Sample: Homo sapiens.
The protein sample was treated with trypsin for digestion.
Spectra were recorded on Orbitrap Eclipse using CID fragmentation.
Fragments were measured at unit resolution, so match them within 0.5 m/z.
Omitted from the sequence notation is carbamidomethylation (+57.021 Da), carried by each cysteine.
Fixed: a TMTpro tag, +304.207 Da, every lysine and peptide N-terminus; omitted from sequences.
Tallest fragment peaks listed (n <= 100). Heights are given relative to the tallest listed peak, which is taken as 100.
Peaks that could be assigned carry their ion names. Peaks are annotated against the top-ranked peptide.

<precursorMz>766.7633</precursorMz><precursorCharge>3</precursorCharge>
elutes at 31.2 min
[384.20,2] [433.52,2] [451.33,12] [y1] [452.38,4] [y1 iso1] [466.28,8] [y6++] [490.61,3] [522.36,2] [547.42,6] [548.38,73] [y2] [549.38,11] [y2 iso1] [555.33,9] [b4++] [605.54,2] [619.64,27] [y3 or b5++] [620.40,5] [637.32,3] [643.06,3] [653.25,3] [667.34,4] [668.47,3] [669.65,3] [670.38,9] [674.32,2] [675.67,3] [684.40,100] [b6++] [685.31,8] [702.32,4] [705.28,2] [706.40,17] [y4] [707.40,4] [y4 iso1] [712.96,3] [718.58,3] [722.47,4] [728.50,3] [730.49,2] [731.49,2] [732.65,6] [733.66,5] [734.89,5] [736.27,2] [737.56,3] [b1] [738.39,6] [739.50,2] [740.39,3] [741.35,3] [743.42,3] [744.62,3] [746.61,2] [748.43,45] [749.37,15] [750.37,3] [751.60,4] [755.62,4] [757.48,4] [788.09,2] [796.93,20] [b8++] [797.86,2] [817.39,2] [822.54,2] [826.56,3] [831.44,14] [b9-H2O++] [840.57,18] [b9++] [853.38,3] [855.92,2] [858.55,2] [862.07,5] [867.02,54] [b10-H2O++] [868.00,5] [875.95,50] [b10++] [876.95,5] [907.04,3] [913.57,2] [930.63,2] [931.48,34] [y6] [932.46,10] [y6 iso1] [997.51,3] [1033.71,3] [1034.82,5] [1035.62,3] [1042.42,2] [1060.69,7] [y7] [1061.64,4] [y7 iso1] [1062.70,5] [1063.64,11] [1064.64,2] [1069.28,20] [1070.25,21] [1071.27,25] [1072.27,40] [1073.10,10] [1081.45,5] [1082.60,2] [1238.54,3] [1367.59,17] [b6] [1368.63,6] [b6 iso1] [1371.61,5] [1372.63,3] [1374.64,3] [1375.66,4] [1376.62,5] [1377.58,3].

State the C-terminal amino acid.
K, lysine.

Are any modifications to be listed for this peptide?
No, nothing to report.

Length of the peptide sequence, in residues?
The peptide has 12 residues.

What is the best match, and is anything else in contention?
  KENEEEPQSAPK, probability 0.99

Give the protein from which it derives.
Transcription elongation factor A protein-like 1 (TCEAL1, Q15170), residues 6 to 17.

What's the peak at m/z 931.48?
The identity of the m/z 931.48 peak is y6: the last 6 residues (PQSAPK), charge 1+.

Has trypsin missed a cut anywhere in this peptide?
The peptide has 1, after K1.